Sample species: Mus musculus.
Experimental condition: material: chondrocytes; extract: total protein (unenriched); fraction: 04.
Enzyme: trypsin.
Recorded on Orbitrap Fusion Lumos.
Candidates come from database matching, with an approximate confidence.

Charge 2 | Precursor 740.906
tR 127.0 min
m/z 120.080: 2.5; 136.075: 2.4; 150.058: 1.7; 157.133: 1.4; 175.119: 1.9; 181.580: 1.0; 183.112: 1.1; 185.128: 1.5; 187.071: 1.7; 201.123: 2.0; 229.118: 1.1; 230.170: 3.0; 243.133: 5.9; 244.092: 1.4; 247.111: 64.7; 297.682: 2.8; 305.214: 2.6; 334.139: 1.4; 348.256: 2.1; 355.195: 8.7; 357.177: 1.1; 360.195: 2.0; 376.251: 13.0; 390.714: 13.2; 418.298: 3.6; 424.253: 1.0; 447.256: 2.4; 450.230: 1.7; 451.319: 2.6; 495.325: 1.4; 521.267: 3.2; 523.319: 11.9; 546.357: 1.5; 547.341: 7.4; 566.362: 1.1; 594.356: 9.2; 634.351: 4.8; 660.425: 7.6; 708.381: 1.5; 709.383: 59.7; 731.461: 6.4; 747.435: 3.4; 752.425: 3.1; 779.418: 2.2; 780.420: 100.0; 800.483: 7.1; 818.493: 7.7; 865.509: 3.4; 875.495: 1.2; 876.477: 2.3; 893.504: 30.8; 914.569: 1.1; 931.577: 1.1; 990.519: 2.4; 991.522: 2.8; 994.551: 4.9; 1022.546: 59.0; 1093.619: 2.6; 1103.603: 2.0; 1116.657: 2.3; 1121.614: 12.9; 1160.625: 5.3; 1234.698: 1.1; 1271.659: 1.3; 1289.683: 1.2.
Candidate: [+304.2071]-AFADALEVIPM [99%]
Formula: C62[13C]7H110N12[15N]2O19S
Theoretical neutral mass: 1479.7968 Da
Share of listed intensity explained: 77%
Cleavages seen: 10 of 10
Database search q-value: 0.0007
From protein: T-complex protein 1 subunit epsilon (Cct5, P80316)
Location: 450-460
Peptide ends: one end was not made by the enzyme
Annotated peaks: 120.08 immonium F; 150.06 y1; 157.13 int AL-CO; 185.13 int AL; 187.07 int AD; 201.12 int EV-CO; 229.12 int EV; 243.13 int LE; 247.11 y2; 305.21 whole tag; 334.14 int FAD; 348.26 a1; 360.20 y3; 376.25 b1; 495.33 a2; 523.32 b2; 566.36 a3; 594.36 b3; 709.38 b4; 752.43 a5; 780.42 b5; 865.51 a6; 875.50 b6-H2O; 893.50 b6; 994.55 a7; 1022.55 b7; 1093.62 a8; 1103.60 b8-H2O; 1121.61 b8; 1234.70 b9